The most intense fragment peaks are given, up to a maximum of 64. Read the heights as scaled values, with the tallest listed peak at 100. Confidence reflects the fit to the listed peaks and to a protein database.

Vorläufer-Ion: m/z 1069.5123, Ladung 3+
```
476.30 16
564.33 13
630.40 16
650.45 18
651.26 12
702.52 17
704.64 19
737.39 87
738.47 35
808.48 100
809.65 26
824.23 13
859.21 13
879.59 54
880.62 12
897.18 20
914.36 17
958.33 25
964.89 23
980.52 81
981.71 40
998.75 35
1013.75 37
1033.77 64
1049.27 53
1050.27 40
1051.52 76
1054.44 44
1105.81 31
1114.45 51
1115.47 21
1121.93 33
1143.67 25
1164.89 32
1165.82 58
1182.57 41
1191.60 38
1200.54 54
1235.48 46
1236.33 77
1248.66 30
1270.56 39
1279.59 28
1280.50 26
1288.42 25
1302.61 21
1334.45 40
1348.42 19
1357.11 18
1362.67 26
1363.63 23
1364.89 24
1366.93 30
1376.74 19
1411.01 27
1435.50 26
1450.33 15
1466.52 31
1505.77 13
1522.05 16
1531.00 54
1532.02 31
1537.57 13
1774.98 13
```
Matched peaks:
- 476.30: y4+
- 650.45: y6+ +SS
- 737.39: y7+ +S
- 808.48: y8+ +A
- 879.59: y9+ +A
- 980.52: y10+ +T
- 1051.52: y11+ +A
- 1182.57: y12+ +M
- 1376.74: b11+
- 1114.45: b18++
- 1164.89: b19++ +T
- 1200.54: b20++ +A
- 1235.48: b21++ +A
- 824.23: b21+++
- 1279.59: b22++ +S
- 1466.52: b26++
- 1531.00: b27++ +E
- 1357.11: b24-H2O++
- 738.47: y7+ M+1
- 809.65: y8+ M+1
- 880.62: y9+ M+1
- 981.71: y10+ M+1
Putative IDs:
1. DIKEK[Carbamyl]LC[Carbamidomethyl]YVALDFEQEMATAASSSSLEK (confidence 20%)
2. DIK[Carbamyl]EKLC[Carbamidomethyl]YVALDFEQEMATAASSSSLEK (confidence 15%)
The doubt is over which residue is modified.
Neutral mass: 3205.515 Da

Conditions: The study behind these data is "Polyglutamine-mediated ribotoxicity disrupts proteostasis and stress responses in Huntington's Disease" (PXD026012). The study's record names Homo sapiens and Mus musculus. The sample: method: CID, ion trap MS/MS peak list (MaxQuant). Peptides were generated by digestion with trypsin. MS2 resolution: low (0.5 m/z tolerance).